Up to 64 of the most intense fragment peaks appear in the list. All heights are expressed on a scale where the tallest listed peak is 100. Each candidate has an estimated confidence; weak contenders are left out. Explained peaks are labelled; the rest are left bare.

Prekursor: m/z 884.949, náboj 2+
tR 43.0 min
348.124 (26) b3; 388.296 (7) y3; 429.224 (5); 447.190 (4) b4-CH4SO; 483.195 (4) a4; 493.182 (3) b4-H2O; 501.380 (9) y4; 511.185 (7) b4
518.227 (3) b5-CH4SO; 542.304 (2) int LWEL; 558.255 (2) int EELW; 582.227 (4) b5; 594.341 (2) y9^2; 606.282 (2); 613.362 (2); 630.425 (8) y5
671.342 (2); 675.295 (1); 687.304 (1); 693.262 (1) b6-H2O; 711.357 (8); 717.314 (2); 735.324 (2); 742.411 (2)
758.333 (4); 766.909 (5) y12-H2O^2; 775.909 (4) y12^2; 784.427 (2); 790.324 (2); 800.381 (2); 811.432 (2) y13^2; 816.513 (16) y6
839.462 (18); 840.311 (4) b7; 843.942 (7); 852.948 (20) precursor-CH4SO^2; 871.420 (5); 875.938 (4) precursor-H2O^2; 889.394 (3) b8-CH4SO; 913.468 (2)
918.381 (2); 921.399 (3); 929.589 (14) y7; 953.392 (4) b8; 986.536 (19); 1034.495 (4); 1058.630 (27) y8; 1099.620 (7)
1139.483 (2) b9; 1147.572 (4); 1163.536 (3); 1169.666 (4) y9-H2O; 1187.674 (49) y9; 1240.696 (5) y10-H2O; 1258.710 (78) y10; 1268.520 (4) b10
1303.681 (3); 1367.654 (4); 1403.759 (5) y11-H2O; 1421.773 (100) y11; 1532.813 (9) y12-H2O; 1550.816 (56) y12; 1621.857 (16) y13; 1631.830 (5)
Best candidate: M[+15.9949]AEYAEELWELLKK (confidence 99%)
Molecular formula: C81H125N17O25S; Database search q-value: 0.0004; Neutral mass: 1767.883 Da

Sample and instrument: The origin of the sample is Arabidopsis thaliana. The sample: strain: Col-0; time: 2.5 weeks growth; medium: soil, 16 hour photoperiod. Digestion was done with trypsin. Measured on Q Exactive.